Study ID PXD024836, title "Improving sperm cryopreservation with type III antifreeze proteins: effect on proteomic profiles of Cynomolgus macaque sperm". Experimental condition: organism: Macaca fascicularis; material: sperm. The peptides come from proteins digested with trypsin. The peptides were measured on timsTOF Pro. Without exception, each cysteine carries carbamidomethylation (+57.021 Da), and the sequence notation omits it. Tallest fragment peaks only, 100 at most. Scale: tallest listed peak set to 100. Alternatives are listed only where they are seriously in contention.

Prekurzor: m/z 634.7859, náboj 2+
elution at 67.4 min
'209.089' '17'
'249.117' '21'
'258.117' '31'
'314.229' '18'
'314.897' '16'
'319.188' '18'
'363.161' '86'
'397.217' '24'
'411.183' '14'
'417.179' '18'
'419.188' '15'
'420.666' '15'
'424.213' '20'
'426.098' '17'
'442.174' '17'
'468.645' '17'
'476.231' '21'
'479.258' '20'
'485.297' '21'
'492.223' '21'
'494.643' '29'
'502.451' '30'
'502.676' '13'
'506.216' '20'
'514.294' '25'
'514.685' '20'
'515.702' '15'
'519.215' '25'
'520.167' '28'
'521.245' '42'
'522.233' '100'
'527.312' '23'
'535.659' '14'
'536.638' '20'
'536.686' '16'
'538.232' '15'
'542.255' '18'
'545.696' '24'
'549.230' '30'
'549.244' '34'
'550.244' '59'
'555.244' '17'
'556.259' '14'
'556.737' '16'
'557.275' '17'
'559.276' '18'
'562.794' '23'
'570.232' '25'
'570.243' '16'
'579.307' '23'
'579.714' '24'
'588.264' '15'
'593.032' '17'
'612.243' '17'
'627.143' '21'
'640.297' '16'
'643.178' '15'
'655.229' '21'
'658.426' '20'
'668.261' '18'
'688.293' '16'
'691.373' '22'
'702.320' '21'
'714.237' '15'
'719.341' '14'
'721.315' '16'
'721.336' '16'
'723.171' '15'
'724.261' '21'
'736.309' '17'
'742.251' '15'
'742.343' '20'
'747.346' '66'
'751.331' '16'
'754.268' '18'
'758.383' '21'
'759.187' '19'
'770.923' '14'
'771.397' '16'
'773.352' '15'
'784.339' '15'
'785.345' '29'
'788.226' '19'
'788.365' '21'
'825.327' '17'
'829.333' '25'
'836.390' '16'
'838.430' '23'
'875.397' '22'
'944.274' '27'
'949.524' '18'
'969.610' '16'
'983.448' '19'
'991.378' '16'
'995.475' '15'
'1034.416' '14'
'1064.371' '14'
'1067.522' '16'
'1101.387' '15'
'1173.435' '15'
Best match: YQAWPTPQMF
Match probability: 0.25
Also possible: none of these (confidence 0.75)
Annotated peaks: 522.233 [y4], 363.161 [b3], 549.244 [b4], 747.346 [b6], 702.320 [y6-H2O]